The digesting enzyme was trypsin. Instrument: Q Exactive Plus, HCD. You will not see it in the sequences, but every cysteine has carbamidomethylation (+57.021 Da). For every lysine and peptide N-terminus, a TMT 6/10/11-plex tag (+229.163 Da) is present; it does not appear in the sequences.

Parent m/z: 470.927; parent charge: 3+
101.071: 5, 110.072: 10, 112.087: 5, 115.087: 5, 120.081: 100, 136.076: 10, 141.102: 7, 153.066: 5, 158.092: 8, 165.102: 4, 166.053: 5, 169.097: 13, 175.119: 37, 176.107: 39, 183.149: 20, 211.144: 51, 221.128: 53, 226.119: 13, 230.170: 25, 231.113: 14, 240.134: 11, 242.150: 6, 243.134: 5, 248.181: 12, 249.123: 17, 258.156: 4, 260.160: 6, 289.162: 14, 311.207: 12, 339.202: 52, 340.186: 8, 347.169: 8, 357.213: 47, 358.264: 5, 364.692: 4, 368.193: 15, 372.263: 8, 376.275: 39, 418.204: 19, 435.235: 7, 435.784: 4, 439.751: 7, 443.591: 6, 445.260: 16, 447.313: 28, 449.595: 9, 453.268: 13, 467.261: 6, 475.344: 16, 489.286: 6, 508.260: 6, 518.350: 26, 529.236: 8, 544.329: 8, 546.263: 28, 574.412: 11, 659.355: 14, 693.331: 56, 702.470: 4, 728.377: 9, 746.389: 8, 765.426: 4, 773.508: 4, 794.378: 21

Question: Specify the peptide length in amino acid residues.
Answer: The peptide is 9 residues long.

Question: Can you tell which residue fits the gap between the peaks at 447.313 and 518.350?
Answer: The difference is 71.037, which corresponds to alanine (A), residue mass 71.037.

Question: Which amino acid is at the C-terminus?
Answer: K, that is, lysine.

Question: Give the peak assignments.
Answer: 376.275 = y1; 447.313 = y2; 518.350 = y3; 445.260 = b2; 544.329 = b3; 659.355 = b4; 746.389 = b5; 358.264 = y1-H2O; 728.377 = b5-H2O; 449.595 = precursor-CH4SO 3+; 101.071 = immonium Q; 230.170 = whole tag

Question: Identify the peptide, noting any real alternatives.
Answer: SQVDSM[Oxidation]AAK, probability 99%

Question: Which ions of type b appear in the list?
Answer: b2, b3, b4 and b5.

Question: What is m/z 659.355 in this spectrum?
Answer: The signal at m/z 659.355 corresponds to b4, namely the first 4 residues (SQVD), charge 1+.

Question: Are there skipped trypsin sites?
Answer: None were missed.

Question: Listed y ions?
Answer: y1, y2 and y3.